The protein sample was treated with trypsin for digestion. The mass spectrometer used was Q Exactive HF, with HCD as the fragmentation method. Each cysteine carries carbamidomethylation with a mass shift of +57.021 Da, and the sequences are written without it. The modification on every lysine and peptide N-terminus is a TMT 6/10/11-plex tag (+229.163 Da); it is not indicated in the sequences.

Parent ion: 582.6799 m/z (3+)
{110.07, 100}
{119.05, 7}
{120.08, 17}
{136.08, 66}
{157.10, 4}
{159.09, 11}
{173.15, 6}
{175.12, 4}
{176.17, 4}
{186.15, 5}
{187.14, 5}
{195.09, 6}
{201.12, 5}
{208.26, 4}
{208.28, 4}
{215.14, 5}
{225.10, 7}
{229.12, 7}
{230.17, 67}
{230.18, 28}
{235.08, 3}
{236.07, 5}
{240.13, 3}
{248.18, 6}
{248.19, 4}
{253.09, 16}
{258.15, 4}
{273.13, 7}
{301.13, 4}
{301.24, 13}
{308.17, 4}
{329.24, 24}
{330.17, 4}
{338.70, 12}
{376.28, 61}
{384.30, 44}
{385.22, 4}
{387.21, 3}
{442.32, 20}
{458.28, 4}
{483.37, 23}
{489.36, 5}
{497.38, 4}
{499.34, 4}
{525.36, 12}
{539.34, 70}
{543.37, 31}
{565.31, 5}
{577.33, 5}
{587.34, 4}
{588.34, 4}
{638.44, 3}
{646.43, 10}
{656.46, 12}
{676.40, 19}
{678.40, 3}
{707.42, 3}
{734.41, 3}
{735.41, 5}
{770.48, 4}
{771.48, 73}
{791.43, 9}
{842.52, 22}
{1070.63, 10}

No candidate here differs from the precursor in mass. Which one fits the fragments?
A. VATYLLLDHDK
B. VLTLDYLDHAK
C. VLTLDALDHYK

Candidate C.

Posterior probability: 99%
Labelled peaks: 376.28 y1; 539.34 y2; 676.40 y3; 338.70 y3²⁺; 791.43 y4; 329.24 b1; 442.32 b2; 543.37 b3; 656.46 b4; 771.48 b5; 842.52 b6; 1070.63 b8; 387.21 y4-H2O²⁺; 525.36 b3-H2O; 638.44 b4-H2O; 301.24 a1; 187.14 int LT-CO; 201.12 int LD-CO; 215.14 int LT; 225.10 int DH-CO; 229.12 int LD; 253.09 int DH; 273.13 int HY-CO; 301.13 int HY; 330.17 int TLD; 110.07 Imm-H; 136.08 Imm-Y; 230.17 whole tag